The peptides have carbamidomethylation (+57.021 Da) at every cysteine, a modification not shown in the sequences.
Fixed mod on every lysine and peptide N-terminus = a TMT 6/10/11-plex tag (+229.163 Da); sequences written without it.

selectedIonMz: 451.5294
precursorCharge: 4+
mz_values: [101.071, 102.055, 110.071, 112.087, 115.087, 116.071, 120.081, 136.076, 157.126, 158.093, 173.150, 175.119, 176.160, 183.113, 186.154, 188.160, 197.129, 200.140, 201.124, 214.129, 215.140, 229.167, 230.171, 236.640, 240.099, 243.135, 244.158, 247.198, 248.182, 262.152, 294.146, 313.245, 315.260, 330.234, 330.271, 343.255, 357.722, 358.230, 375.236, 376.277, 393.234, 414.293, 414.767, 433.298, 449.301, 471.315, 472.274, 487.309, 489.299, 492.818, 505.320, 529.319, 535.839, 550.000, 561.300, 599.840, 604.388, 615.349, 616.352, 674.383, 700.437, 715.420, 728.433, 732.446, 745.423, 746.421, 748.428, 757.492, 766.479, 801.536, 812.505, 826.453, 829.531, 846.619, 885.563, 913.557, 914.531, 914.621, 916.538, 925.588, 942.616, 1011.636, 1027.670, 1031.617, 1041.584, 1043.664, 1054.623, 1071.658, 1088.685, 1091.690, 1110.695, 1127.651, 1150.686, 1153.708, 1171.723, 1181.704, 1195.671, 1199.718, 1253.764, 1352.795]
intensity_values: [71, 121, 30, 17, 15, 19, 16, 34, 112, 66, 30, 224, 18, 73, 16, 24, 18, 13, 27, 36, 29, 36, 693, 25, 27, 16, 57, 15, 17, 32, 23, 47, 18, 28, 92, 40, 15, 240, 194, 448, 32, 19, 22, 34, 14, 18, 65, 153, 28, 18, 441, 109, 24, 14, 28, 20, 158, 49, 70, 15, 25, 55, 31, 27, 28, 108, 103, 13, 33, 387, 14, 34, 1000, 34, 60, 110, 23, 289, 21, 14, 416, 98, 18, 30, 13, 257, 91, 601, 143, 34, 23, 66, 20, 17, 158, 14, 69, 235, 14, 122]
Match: QNKLEQVEK - 0.99
Elemental formula: C71[13C]12H142N17[15N]3O23
Mass error: +0.8 ppm
Cleavages seen: 8 of 8
Taxon: Homo sapiens
Marked peaks: 376.28 = y1, 505.32 = y2, 604.39 = y3, 732.45 = y4, 358.23 = b1, 472.27 = b2, 829.53 = b3, 942.62 = b4, 1071.66 = b5, 1199.72 = b6, 487.31 = y2-18, 244.16 = y2-18^2, 715.42 = y4-17, 357.72 = y4-18^2, 812.51 = b3-17, 925.59 = b4-17, 1054.62 = b5-17, 1181.70 = b6-18, 330.23 = a1, 801.54 = a3, 914.62 = a4, 1043.66 = a5, 1171.72 = a6, 215.14 = LE-28 internal, 243.14 = LE internal, 101.07 = immonium Q, 102.06 = immonium E, 230.17 = whole tag

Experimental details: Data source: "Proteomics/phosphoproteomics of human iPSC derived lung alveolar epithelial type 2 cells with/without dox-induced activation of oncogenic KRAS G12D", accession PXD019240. This sample is of Homo sapiens origin. Sample conditions: strain: iPSC line with NKX2-1 GFP and SFTPC tdTomato reporters; material: iPSC-derived alveolar epithelial type 2 cells; genotype: doxycycline-inducible KRAS G12D in AAVS1; extract: whole proteome; tmt mix: doxycycline vs vehicle. The proteins were cleaved with trypsin. For these measurements the instrument was Q Exactive HF-X. The software merged each recognised isotope cluster into one peak at charge 1.